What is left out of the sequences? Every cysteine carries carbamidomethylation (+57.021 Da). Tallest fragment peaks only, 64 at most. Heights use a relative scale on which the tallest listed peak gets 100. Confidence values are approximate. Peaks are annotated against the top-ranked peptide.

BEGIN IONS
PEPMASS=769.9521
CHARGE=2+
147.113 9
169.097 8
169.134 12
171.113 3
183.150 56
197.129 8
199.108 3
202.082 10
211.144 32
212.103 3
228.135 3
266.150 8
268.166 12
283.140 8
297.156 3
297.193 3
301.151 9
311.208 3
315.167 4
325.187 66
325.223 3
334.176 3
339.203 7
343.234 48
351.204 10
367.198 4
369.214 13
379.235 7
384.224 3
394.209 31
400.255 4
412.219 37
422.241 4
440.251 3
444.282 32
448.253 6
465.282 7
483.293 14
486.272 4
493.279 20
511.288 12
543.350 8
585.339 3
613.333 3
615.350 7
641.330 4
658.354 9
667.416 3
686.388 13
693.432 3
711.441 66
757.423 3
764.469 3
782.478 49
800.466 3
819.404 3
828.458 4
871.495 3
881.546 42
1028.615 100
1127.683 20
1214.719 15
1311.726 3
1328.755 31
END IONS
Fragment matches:
- y1, 147.113
- int. AP, 169.097
- int. PV-CO, 169.134
- int. VA, 171.113
- a2, 183.150
- int. PV, 197.129
- int. TP, 199.108
- int. NS, 202.082
- b2, 211.144
- int. LN, 228.135
- int. VAP, 268.166
- int. NSV-H2O, 283.140
- int. LNS-H2O, 297.156
- a3, 297.193
- int. NSV, 301.151
- int. LNS, 315.167
- b3, 325.187
- y3-H2O, 325.223
- int. SVF, 334.176
- int. VAPA, 339.203
- y3, 343.234
- int. PAVT, 369.214
- a4, 384.224
- b4-H2O, 394.209
- b4, 412.219
- y4, 444.282
- a5, 483.293
- b5-H2O, 493.279
- b5, 511.288
- y5, 543.350
- b6-NH3, 641.330
- b6, 658.354
- y7-H2O, 693.432
- y7, 711.441
- b7, 757.423
- y8-H2O, 764.469
- y8, 782.478
- a8, 800.466
- b8, 828.458
- y9, 881.546
- y10, 1028.615
- y11, 1127.683
- y12, 1214.719
- y13-NH3, 1311.726
- y13, 1328.755
Peptide: PLNSVFVAPAVTPVK [0.99]
Formula: C73H119N17O19 | Calculated monoisotopic mass: 1537.8868 Da | Share of listed intensity explained: 90% | Backbone bonds with an ion: 11 of 14 | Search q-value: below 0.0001 | Protein: Cyclic GMP-AMP phosphodiesterase SMPDL3A (Smpdl3a, P70158)

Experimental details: No digest: the peptides were measured without adding a protease. The mass spectrometer was Q Exactive.